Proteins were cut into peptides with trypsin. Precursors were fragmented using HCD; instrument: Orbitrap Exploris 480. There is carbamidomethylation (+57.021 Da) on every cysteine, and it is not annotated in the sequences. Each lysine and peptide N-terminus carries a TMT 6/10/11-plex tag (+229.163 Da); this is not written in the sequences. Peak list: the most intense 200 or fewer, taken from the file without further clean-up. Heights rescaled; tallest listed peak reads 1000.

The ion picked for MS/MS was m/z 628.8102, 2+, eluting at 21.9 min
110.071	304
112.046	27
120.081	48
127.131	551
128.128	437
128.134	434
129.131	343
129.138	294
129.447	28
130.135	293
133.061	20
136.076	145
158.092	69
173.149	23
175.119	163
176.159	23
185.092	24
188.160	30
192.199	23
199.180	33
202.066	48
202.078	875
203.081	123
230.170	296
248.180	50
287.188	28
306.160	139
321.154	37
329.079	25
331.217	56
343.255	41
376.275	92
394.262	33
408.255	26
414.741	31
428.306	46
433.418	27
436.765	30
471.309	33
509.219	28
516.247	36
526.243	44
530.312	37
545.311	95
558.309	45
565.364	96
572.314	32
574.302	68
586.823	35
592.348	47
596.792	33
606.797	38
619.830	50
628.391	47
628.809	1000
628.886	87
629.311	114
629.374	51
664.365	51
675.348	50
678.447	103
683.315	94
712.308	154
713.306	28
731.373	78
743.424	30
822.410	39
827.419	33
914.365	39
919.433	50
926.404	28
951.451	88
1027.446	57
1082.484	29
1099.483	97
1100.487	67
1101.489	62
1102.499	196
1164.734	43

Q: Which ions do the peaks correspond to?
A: F immonium 120.081; reporter 127.131; reporter 128.128; reporter 128.134; reporter 129.131; reporter 129.138; reporter 130.135; y1-NH3 158.092; y1 175.119; intact tag 230.170; y2 306.160; b1 331.217; b4 574.302; p^2 628.809; p^2 M+1 629.311; b5 675.348; y5 683.315; b6 822.410; y8 926.404; b7 951.451; b8 1082.484

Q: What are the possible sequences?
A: TAGDTFEMR [0.99]

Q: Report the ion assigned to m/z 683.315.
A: m/z 683.315 is y5: the last 5 residues (TFEMR), charge 1+.